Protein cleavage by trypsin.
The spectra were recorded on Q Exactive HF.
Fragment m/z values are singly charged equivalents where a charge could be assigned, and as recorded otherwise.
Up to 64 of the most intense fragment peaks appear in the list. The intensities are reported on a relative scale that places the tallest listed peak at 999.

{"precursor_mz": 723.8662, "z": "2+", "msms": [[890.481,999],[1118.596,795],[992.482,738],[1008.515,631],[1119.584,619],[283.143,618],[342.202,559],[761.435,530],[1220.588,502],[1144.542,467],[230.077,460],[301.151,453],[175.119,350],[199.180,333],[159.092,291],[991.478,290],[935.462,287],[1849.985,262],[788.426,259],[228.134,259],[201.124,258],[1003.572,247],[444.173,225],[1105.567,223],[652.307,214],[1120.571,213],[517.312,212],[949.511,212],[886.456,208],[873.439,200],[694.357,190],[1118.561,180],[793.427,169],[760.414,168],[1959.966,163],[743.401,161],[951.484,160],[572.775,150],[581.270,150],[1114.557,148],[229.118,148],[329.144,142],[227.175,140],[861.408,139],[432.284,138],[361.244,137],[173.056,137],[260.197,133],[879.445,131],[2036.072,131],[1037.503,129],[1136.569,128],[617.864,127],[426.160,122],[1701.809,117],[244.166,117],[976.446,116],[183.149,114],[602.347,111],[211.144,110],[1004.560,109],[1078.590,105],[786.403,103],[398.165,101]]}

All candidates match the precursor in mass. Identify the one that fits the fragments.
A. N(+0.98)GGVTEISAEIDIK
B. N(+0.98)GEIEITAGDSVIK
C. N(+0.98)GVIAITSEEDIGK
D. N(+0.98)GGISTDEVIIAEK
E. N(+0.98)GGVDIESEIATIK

E: N(+0.98)GGVDIESEIATIK.

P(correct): 98%
Assignments:
m/z 173.056: b2
m/z 230.077: b3
m/z 260.197: y2
m/z 301.151: a4
m/z 329.144: b4
m/z 361.244: y3
m/z 426.160: b5-H2O
m/z 432.284: y4
m/z 444.173: b5
m/z 761.435: y7
m/z 890.481: y8
m/z 1003.572: y9
m/z 1118.596: y10